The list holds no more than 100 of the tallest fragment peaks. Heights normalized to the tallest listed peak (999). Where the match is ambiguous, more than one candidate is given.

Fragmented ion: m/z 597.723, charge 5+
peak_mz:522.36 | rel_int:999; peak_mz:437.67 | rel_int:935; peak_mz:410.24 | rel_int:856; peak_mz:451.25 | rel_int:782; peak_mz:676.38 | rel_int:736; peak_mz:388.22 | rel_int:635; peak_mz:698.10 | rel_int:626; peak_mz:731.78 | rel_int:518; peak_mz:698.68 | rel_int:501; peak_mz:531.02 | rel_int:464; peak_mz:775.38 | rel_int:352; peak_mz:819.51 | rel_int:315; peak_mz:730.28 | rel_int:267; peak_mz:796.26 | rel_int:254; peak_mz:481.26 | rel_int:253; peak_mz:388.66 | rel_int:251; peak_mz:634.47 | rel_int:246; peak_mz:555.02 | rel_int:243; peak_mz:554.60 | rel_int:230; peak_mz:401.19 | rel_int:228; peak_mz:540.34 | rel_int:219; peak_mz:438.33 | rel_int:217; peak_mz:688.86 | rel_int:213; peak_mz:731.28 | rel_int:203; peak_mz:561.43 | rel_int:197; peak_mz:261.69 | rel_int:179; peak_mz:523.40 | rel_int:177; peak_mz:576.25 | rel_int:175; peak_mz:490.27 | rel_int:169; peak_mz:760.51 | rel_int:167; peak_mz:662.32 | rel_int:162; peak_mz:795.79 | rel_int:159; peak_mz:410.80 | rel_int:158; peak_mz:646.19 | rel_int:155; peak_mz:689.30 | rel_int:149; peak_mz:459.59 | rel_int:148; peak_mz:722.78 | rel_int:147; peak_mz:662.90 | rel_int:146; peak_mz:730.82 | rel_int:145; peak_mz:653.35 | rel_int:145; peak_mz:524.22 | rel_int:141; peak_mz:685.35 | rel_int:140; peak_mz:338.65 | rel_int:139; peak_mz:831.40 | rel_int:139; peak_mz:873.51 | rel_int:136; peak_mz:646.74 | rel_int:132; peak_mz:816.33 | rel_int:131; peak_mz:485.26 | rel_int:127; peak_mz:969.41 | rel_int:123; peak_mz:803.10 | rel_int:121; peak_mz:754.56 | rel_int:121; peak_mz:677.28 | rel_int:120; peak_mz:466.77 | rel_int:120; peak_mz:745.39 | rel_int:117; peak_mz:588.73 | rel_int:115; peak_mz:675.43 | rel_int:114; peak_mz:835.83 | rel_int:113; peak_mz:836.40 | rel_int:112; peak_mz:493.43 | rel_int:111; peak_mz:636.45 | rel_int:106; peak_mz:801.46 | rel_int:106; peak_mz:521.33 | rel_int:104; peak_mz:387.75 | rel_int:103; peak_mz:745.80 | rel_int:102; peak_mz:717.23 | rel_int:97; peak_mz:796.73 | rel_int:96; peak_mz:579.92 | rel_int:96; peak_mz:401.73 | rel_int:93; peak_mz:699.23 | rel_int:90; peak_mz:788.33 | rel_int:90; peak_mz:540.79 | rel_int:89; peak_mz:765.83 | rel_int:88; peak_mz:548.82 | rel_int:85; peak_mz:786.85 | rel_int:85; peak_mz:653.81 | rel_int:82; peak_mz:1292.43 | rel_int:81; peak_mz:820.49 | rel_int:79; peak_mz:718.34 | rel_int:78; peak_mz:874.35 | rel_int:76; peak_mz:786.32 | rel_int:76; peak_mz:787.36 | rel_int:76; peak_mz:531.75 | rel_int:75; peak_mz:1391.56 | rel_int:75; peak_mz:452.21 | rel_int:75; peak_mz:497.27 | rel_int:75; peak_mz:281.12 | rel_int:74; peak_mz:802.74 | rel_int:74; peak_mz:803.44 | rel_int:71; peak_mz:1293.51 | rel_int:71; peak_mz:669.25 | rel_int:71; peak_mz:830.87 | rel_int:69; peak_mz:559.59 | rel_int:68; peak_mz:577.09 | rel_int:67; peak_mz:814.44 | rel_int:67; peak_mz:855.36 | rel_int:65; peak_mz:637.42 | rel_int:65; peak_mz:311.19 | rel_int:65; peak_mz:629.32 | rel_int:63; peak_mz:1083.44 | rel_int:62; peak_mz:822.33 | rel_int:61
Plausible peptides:
1) (+304.21)-NAADVVSDQSWLADEFIPTVAK(+304.21) (prob. 99%)
Mods: a TMTpro tag on the N-terminus and a TMTpro tag on K22 | Chemical formula: C122[13C]14H212N28[15N]4O42 | Monoisotopic mass: 2983.5788 Da | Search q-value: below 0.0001 | From protein: Malate dehydrogenase (mdh, A0A291QDZ5)
Ion assignments:
451.25 y1
522.36 y2
261.69 y2(2+)
311.19 y3(2+)
819.51 y5
410.24 y5(2+)
466.77 y6(2+)
540.34 y7(2+)
698.10 y10(2+)
754.56 y11(2+)
490.27 b2
561.43 b3
281.12 b3(2+)
676.38 b4
775.38 b5
388.22 b5(2+)
831.40 b13(2+)
1083.44 b17(2+)
801.46 y5-H2O
786.85 b12-H2O(2+)
822.33 b13-H2O(2+)
452.21 y1 iso1
523.40 y2 iso1
677.28 b4 iso1
820.49 y5 iso1

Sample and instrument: Taxonomy: Streptomyces formicae. Sample conditions: material: whole-cell biomass; medium: SFM agar; time: 5 days growth. Peptides were produced with trypsin as the protease. Spectra from Orbitrap Eclipse, fragmentation method CID. Fragment tolerance: 0.5 m/z.